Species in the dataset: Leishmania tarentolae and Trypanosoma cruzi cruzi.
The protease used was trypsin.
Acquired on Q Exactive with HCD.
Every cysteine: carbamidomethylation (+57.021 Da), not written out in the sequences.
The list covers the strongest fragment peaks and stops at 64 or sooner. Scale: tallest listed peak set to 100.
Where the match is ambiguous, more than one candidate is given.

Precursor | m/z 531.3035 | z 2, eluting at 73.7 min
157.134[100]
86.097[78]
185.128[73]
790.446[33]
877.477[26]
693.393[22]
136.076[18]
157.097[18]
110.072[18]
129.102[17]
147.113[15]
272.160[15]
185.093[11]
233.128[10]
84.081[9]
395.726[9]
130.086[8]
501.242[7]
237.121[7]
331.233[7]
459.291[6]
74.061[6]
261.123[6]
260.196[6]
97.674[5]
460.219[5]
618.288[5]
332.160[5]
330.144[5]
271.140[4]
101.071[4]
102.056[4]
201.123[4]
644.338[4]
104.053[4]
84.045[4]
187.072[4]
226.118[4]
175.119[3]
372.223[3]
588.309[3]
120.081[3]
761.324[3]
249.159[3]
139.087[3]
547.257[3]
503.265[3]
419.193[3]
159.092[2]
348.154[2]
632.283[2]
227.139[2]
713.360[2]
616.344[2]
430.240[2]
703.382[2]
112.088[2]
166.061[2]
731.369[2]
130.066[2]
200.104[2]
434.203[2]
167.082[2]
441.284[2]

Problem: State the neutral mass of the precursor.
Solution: 1060.592 Da, calculated as (m/z − 1.00728) × 2.

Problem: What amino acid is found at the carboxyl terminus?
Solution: K, lysine.

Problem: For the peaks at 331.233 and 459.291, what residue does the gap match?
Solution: Gap: 128.058 | Match: glutamine (Q) | Residue mass: 128.059

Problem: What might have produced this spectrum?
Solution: ALSPYAQALK (prob. 0.99)

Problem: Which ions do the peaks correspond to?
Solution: 84.045 [imm Q-NH3] | 84.081 [imm K-NH3] | 86.097 [imm L/I] | 101.071 [imm Q] | 129.102 [y1-H2O] | 130.086 [y1-NH3] | 136.076 [imm Y] | 147.113 [y1] | 157.097 [int. SP-CO] | 157.134 [a2] | 167.082 [int. SP-H2O] | 185.093 [int. SP] | 185.128 [b2] | 200.104 [int. AQ] | 201.123 [int. LS] | 233.128 [int. PY-CO] | 260.196 [y2] | 261.123 [int. PY] | 271.140 [int. AQA] | 272.160 [b3] | 330.144 [int. SPY-H2O] | 331.233 [y3] | 332.160 [int. PYA] | 348.154 [int. SPY] | 395.726 [y7²⁺] | 419.193 [int. SPYA] | 430.240 [y8-H2O²⁺] | 434.203 [int. YAQA] | 441.284 [y4-H2O] | 459.291 [y4] | 460.219 [int. PYAQ] | 644.338 [int. PYAQAL] | 693.393 [y6] | 703.382 [a7] | 713.360 [b7-H2O] | 731.369 [b7] | 790.446 [y7] | 877.477 [y8]

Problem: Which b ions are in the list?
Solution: b2, b3 and b7.

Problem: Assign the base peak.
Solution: m/z 157.134 is due to a2, that is, the first 2 residues (AL), charge 1+, minus CO.

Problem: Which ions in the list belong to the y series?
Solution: y1, y2, y3, y4, y6, y7 and y8.